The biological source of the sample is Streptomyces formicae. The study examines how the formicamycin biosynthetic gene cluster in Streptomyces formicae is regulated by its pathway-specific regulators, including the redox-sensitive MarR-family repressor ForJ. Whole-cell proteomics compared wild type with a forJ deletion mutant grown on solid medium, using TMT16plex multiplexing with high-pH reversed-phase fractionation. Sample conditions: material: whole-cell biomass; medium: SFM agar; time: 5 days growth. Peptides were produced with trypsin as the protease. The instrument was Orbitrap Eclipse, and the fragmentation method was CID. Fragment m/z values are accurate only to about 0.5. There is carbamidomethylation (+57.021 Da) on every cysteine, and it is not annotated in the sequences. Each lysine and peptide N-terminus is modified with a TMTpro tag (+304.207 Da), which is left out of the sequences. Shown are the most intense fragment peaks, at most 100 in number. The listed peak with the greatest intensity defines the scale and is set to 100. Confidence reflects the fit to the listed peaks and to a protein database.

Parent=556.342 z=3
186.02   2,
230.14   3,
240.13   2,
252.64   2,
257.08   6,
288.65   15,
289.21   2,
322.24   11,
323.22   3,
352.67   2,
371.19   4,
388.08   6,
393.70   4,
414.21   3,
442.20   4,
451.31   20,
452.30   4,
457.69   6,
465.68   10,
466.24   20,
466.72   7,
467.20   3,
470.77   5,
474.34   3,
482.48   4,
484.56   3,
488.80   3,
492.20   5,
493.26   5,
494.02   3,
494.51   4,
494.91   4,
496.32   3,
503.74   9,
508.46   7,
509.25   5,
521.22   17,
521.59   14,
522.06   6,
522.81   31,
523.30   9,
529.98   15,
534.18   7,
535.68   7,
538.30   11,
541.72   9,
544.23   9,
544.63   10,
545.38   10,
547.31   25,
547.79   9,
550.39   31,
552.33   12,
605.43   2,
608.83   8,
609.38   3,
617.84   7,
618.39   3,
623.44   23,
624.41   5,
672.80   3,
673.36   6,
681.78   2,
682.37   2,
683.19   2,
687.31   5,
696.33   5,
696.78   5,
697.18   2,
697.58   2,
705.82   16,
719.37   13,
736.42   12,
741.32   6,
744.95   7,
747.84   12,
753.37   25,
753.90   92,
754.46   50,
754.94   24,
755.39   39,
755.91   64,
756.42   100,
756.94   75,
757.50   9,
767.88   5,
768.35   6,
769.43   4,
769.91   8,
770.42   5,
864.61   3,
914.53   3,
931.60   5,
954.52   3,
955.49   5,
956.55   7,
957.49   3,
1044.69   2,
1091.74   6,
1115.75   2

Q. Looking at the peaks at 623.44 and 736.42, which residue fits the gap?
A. gap=112.98; residue=leucine or isoleucine (L/I); residue mass=113.08

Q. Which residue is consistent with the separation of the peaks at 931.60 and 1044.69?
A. Gap of 113.09 observed, consistent with residue mass 113.08 for leucine or isoleucine (L/I).

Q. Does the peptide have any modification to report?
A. None.

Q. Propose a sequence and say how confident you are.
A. RDQVQLATK, probability 99%

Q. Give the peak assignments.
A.
- 288.65: b2 2+
- 451.31: y1
- 452.30: y1 isotope
- 466.24: b5 2+
- 482.48: y6 2+
- 522.81: b6 2+
- 550.39: p-H2O 3+
- 552.33: y2
- 608.83: b8 2+
- 623.44: y3
- 624.41: y3 isotope
- 736.42: y4
- 864.61: y5
- 931.60: b5
- 1044.69: b6
- 1091.74: y7
- 1115.75: b7

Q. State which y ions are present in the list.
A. y1, y2, y3, y4, y5, y6 and y7.

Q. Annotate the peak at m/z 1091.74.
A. m/z 1091.74 is identified as y7, representing the last 7 residues (QVQLATK), charge 1+.

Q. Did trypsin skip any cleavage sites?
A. 1 found, after R1.

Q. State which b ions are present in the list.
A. b2, b5, b6, b7 and b8.